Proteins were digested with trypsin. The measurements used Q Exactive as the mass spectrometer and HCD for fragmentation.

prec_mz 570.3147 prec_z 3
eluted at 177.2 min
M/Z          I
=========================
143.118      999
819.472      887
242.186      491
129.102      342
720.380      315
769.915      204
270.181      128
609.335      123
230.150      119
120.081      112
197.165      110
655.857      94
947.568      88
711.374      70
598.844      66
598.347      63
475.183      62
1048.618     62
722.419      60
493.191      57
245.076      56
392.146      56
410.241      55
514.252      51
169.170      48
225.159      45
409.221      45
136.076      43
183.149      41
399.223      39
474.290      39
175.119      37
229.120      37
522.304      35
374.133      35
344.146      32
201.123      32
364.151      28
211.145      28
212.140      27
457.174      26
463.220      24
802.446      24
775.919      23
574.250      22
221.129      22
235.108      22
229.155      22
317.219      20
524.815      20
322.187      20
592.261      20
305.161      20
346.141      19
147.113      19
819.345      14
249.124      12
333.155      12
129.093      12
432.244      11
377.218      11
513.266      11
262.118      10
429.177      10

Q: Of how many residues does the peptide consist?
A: Length: 14 residues.

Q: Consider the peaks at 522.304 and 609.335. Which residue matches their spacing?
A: Gap: 87.031 | Match: serine (S) | Residue mass: 87.032

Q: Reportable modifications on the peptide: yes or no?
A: Yep: carbamidomethylation on the N-terminus.

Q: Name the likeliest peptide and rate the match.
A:
1. (+57.02)-IVEDFTKPLSLSFR	probable, 85%

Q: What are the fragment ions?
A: 143.118 a1, 819.472 y7, 242.186 a2, 720.380 y12 2+, 769.915 y13 2+, 270.181 b2, 609.335 y5, 230.150 internal TK, 120.081 imm. F, 655.857 y11 2+, 947.568 y8, 711.374 y12-H2O 2+, 598.844 y10 2+ isotope, 598.347 y10 2+, 1048.618 y9, 722.419 y6, 493.191 internal EDFT, 245.076 internal ED, 392.146 internal EDF, 410.241 y7 2+, 514.252 b4, 409.221 y3, 183.149 internal PL-CO, 399.223 b3, 474.290 y8 2+, 175.119 y1, 229.120 internal VE, 522.304 y4, 374.133 internal EDF-H2O, 344.146 internal VED, 201.123 internal LS, 364.151 internal DFT, 211.145 internal PL, 212.140 internal TK-H2O, 802.446 y7-NH3, 221.129 internal FT-CO, 235.108 internal SF, 524.815 y9 2+, 322.187 y2, 305.161 y2-NH3, 346.141 internal DFT-H2O, 249.124 internal FT, 377.218 internal FTK

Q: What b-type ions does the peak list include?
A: b2, b3 and b4.

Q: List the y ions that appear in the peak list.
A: y1, y2, y3, y4, y5, y6, y7, y8, y9, y10, y11, y12 and y13.

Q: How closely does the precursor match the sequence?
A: Error in ppm: +1.6 (calculated m/z 570.3138).